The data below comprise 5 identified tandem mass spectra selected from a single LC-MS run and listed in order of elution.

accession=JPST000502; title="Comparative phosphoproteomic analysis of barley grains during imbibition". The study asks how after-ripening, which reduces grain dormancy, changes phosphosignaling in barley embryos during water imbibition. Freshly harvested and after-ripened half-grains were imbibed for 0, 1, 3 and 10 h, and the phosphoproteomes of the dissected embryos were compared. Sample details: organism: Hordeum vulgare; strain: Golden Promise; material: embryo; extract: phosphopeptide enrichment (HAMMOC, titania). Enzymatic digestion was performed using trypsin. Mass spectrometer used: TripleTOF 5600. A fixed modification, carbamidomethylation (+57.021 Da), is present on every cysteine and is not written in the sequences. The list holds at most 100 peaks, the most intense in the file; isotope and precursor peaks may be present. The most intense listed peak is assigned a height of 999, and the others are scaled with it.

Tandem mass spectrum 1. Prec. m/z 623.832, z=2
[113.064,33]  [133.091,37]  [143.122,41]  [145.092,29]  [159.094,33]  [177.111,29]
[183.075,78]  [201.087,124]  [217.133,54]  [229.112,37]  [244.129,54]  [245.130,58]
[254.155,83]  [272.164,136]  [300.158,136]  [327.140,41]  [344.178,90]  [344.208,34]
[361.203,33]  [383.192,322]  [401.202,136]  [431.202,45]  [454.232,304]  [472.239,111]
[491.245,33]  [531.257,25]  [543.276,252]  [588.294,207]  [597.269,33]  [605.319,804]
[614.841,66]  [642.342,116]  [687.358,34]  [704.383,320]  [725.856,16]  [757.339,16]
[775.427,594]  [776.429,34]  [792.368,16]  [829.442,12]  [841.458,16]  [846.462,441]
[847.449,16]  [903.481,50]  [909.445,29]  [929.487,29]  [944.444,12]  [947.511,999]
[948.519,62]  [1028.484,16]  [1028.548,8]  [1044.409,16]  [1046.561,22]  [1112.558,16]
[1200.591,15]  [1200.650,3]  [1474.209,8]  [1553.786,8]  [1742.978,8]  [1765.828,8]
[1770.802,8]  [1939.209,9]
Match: [+42.0106]-SAVTAAVPFWR, very high
Modifications: acetylation on the N-terminus | Elemental formula: C59H87N15O15 | Order not fixed by the main ion series: S1-A2, P8-F9, W10-R11
Marked peaks:
- 947.511: y8
- 605.319: y4
- 775.427: y6
- 846.462: y7
- 383.192: b4-H2O
- 704.383: y5
- 454.232: b5-H2O
- 543.276: b6
- 588.294: y4-NH3
- 272.164: a3
- 300.158: b3
- 401.202: b4
- 201.087: b2
- 642.342: b7
- 472.239: b5
- 344.178: y5-NH3++
- 183.075: b2-H2O
- 948.519: y8 13C
- 245.130: internal PF
- 217.133: internal PF-CO
- 244.129: internal TAA
- 687.358: y5-NH3
- 776.429: y6 13C
- 159.094: imm. W
- 361.203: y2
- 491.245: y3-NH3
- 929.487: y8-H2O
- 1046.561: y9
- 829.442: y7-NH3

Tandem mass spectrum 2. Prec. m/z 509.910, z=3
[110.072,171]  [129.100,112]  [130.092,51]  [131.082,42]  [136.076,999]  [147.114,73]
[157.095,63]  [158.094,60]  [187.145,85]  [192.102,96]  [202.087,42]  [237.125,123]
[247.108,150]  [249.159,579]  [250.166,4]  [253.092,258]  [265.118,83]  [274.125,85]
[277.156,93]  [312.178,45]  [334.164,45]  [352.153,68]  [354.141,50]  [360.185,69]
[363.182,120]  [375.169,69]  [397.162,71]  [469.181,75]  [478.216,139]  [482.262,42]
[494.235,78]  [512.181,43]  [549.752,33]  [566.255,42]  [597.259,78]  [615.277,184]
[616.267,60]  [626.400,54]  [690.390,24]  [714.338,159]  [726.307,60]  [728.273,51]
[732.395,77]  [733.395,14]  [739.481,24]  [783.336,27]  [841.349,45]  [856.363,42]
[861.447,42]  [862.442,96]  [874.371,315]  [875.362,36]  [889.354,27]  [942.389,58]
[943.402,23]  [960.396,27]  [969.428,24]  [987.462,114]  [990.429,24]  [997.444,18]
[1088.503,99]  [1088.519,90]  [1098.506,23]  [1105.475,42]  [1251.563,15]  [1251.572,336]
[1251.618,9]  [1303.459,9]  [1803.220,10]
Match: YLYTLCVHDTDK, very high
Modifications: only the fixed ones | Elemental formula: C68H102N16O22S | Order not fixed by the main ion series: Y1-L2, T10-D11
Marked peaks:
- 136.076: imm. Y
- 249.159: a2
- 874.371: y7
- 253.092: internal HD
- 615.277: y5
- 110.072: imm. H
- 714.338: y6
- 247.108: internal YT-H2O
- 478.216: y4
- 237.125: internal YT-CO
- 363.182: y3
- 987.462: y8
- 1088.503: y9
- 277.156: b2
- 274.125: internal LC
- 265.118: internal YT
- 494.235: y8++
- 597.259: y5-H2O
- 147.114: y1
- 375.169: internal TLC
- 354.141: internal HDT
- 856.363: y7-H2O
- 969.428: y8-H2O
- 1251.563: y10

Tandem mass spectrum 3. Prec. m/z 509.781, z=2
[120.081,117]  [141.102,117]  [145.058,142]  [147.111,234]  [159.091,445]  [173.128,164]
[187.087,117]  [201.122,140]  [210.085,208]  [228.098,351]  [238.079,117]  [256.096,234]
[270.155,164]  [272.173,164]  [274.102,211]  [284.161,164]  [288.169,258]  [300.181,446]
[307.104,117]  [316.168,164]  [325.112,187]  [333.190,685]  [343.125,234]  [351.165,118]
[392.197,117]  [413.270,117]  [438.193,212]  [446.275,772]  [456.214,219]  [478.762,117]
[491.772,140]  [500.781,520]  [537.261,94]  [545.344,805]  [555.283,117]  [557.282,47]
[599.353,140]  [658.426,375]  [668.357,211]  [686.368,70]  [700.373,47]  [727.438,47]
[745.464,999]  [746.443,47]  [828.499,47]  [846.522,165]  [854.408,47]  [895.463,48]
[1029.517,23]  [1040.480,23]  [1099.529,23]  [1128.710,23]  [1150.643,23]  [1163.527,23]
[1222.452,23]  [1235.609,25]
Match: DGTSLVLWK, very high
Modifications: none | Elemental formula: C47H75N11O14 | Order not fixed by the main ion series: D1-T3
Marked peaks:
- 745.464: y6
- 545.344: y4
- 446.275: y3
- 333.190: y2
- 500.781: precursor-H2O++
- 159.091: imm. W
- 658.426: y5
- 147.111: y1
- 256.096: b3-H2O
- 343.125: b4-H2O
- 456.214: b5-H2O
- 668.357: b7-H2O
- 274.102: b3
- 173.128: internal SL-CO
- 316.168: y2-NH3
- 145.058: a2
- 201.122: internal SL
- 555.283: b6-H2O
- 686.368: b7
- 727.438: y6-H2O
- 828.499: y7-H2O

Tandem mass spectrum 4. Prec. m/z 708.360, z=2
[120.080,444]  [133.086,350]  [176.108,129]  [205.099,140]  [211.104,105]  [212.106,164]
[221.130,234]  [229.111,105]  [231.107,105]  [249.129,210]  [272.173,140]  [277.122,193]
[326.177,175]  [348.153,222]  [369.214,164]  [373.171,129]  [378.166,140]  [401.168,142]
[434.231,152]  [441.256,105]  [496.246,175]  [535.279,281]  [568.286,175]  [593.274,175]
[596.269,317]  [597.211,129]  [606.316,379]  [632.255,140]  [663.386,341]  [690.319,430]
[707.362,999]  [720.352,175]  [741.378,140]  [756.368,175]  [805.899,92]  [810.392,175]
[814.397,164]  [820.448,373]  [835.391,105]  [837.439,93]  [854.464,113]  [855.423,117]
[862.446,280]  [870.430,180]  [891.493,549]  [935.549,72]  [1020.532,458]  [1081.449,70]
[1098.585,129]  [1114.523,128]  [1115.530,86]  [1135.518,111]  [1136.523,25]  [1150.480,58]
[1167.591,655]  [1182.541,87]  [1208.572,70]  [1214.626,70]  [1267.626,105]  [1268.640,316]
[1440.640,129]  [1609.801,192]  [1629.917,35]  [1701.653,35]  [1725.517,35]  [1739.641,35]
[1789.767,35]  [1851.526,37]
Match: FTFEALTATTASR, very high
Modifications: none | Elemental formula: C63H98N16O21 | Order not fixed by the main ion series: L6-T7, T10-R13
Marked peaks:
- 1167.591: y11
- 891.493: y9
- 1020.532: y10
- 120.080: imm. F
- 606.316: y6
- 820.448: y8
- 596.269: b5
- 1268.640: y12
- 535.279: y5
- 221.130: a2
- 348.153: internal FEA
- 810.392: b7
- 434.231: y4
- 378.166: internal TFE
- 231.107: b2-H2O

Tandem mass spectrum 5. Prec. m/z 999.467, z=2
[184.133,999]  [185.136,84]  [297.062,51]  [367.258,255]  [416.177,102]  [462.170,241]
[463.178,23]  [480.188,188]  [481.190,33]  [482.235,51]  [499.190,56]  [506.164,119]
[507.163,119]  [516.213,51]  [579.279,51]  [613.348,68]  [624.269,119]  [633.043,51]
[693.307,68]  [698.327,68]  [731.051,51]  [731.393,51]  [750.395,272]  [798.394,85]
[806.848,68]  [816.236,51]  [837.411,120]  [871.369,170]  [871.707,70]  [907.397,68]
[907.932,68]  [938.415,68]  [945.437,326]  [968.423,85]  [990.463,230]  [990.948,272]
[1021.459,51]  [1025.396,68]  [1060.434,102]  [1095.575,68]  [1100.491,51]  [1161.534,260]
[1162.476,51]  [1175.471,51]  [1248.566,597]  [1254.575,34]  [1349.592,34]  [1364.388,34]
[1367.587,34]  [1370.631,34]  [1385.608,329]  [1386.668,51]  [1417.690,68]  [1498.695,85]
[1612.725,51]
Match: LANSNLHSTDSNYGYVSR, high
Modifications: none | Elemental formula: C84H128N26O31 | Order not fixed by the main ion series: L1-A2, N3-S4, T9-D10, S11-N12, Y13-R18
Marked peaks:
- 1248.566: y11
- 1385.608: y12
- 945.437: y8
- 990.948: precursor-NH3++
- 750.395: b7
- 1161.534: y10
- 990.463: precursor-H2O++
- 837.411: b8
- 1498.695: y13
- 693.307: y12++
- 907.397: y16++
- 482.235: b5-H2O
- 1612.725: y14
- 1254.575: b12
- 1367.587: y12-H2O